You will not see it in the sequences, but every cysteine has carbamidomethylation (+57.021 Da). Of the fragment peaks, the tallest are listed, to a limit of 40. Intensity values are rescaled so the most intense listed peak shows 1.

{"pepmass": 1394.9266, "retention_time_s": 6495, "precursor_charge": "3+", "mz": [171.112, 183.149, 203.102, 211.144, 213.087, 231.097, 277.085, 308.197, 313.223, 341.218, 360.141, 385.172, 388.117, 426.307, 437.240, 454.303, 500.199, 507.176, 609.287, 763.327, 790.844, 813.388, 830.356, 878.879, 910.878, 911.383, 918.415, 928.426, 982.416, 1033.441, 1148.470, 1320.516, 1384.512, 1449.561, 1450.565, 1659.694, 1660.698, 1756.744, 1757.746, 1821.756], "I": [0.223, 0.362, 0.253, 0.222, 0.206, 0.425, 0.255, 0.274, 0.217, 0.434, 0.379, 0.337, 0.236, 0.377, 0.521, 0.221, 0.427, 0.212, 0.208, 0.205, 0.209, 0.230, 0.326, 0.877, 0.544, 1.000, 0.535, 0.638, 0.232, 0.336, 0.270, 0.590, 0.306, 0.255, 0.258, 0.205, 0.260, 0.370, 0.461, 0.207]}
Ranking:
1) LGLGIDEDDPTADDTSAAVTEEM[+15.9949]PPLEGDDDTSRM[+15.9949]EEVD | 0.60
Neutral mass: 4181.758 Da
Fragment assignments: 911.383 (y16(2+) iso1), 878.879 (y16-64(2+)), 928.426 (b9), 1320.516 (y12-64), 910.878 (y16(2+)), 918.415 (y8-64), 437.240 (internal PPLE), 1757.746 (y16-64 iso1), 341.218 (b4), 500.199 (internal PTADD), 360.141 (internal TEE), 426.307 (a5), 1756.744 (y16-64), 385.172 (internal DPTA), 1033.441 (y9-64), 1384.512 (y12), 308.197 (internal PPL), 1148.470 (y10-64), 1660.698 (y15-64 iso1), 1450.565 (y13-64 iso1), 1449.561 (y13-64), 982.416 (y8), 813.388 (b8), 171.112 (b2), 454.303 (b5), 313.223 (a4), 507.176 (internal TEEM[+15.9949]), 609.287 (internal PPLEGD), 1659.694 (y15-64)

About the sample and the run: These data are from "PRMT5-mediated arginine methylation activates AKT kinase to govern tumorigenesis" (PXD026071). Species of origin: Homo sapiens. Conditions of this sample: strain: HEK293T; material: cells; genotype: HA-AKT1 overexpression; time: 48 h post transfection; extract: HA immunoprecipitation, AKT1 gel band. Digest: trypsin. For these measurements the instrument was Orbitrap Fusion Lumos and fragmentation was done by HCD.